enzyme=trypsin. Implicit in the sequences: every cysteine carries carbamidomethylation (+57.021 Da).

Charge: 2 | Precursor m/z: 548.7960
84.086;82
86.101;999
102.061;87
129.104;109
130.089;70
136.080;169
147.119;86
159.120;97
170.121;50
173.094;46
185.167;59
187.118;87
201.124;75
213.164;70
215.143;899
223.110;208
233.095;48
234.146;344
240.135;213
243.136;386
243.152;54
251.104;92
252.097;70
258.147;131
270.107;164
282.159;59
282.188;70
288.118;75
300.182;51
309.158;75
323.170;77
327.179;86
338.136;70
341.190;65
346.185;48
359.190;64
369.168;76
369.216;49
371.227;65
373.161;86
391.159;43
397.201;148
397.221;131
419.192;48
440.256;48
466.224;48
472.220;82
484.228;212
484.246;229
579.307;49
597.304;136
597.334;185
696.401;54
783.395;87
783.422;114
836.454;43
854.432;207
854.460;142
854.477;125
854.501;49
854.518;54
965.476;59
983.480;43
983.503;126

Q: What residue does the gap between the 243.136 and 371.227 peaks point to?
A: They sit 128.091 apart, and that matches lysine (K) (residue mass 128.095).

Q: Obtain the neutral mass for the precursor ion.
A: 1095.577 Da, found by subtracting 1.00728 from the m/z and multiplying the difference by 2.

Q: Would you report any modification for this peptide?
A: No, nothing to report.

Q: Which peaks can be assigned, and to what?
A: a2 (215.143) | b2 (243.136) | b3 (371.227) | y4 (484.246) | y5 (597.334) | y7-18 (836.454) | y7 (854.477) | y8 (983.503)

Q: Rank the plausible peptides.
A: LEKELKEHA (confidence 0.95)

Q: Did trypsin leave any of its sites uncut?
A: After K3 and K6; 2 in total.

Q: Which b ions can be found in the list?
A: b2 and b3.

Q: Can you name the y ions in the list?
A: y4, y5, y7 and y8.

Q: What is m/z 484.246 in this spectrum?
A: The peak at m/z 484.246 is assigned to y4, which represents the last 4 residues (KEHA), charge 1+.